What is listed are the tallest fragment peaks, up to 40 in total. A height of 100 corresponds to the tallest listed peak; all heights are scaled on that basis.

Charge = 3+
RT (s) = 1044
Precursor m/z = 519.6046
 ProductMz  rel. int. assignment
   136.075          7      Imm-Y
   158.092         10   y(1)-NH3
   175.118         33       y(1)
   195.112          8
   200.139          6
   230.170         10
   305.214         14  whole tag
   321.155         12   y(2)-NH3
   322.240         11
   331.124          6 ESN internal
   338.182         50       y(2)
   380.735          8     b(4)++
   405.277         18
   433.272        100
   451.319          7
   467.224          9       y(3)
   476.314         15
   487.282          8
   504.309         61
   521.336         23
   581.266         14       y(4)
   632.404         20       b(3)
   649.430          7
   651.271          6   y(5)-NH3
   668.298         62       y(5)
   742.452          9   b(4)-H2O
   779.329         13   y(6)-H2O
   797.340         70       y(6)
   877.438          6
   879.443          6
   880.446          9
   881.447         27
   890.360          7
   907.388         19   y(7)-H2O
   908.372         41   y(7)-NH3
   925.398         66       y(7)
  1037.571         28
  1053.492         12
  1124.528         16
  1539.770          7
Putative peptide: QAK[+304.2071]QESNEYR (99%)
Elemental formula: C59[13C]7H106N18[15N]2O23 | Calculated monoisotopic mass: 1555.7915 Da | Matched intensity: 54% | Bond coverage: 7 of 9 | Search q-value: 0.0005 | Neutral mass: 1555.792 Da

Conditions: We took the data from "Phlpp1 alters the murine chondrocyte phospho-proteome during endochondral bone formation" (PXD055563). organism=Mus musculus. Conditions of this sample: material: chondrocytes; extract: total protein (unenriched); fraction: 12. For digestion, trypsin was used. Source instrument: Orbitrap Fusion Lumos.